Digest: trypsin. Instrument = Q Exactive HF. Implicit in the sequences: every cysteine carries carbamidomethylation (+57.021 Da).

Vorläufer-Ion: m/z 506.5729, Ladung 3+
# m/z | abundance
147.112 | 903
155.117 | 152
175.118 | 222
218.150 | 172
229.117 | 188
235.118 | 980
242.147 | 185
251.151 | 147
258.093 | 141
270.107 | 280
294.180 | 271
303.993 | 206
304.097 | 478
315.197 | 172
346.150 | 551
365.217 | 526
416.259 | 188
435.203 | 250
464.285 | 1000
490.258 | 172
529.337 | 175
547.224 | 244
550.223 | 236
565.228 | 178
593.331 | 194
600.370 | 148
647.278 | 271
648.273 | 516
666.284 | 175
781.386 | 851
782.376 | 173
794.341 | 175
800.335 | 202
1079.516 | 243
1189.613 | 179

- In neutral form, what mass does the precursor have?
  Result 1516.697 Da; calc: (m/z − 1.00728) × 3.

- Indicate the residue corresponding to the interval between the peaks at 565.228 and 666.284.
  The spacing of 101.056 matches threonine (T), whose residue mass is 101.048.

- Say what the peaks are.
  b2 = 235.12 | y1 = 147.11 | y7 = 781.39 | b3-H2O = 346.15 | y3 = 365.22 | b6-H2O = 648.27 | int(GMD) = 304.10 | b5-H2O = 547.22 | y5 = 593.33 | int(DI) = 229.12 | b5 = 565.23 | b8 = 794.34 | b6 = 666.28 | y2 = 218.15

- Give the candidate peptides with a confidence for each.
    HPESNTAGMDIFAK - near certain